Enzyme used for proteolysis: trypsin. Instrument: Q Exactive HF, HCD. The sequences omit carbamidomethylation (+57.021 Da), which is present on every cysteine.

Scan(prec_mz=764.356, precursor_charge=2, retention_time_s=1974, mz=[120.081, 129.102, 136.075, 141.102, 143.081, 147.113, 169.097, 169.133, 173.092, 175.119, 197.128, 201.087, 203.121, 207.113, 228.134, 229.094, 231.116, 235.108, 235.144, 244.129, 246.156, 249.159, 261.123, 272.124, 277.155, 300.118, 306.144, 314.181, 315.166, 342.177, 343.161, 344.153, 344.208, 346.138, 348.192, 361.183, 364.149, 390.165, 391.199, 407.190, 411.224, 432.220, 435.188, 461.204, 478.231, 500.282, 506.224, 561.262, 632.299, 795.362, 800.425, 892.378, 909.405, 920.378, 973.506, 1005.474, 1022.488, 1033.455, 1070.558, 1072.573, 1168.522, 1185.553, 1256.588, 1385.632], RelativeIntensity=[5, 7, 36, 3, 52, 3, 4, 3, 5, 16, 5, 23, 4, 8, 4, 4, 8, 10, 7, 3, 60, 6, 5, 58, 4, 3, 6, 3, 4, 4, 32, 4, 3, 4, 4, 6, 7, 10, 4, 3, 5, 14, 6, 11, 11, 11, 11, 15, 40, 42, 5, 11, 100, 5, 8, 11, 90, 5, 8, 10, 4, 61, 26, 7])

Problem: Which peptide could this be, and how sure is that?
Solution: AAEAYLNYAEADAR (99%)

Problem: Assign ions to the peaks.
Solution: 136.075 imm(Y); 143.081 b2; 173.092 int AE-CO; 175.119 y1; 201.087 int AE; 207.113 int AY-CO; 228.134 int LN; 235.108 int AY; 244.129 a3; 246.156 y2; 249.159 int YL-CO; 272.124 b3; 277.155 int YL; 315.166 a4; 343.161 b4; 344.153 y3-NH3; 346.138 int EAY-H2O; 348.192 int AYL; 361.183 y3; 364.149 int EAY; 391.199 int YLN; 432.220 y4; 435.188 int AEAY; 478.231 a5; 506.224 b5; 561.262 y5; 632.299 y6; 795.362 y7; 892.378 y8-NH3; 909.405 y8; 1022.488 y9; 1168.522 y10-NH3; 1185.553 y10; 1256.588 y11; 1385.632 y12

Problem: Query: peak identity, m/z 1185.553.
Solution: The ion at m/z 1185.553 is y10, corresponding to the last 10 residues (YLNYAEADAR), charge 1+.

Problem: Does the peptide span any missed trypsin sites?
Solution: Missed cleavages: none.

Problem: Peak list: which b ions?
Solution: b2, b3, b4 and b5.

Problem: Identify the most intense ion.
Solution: The annotation at m/z 909.405 is y8, which stands for the last 8 residues (NYAEADAR), charge 1+.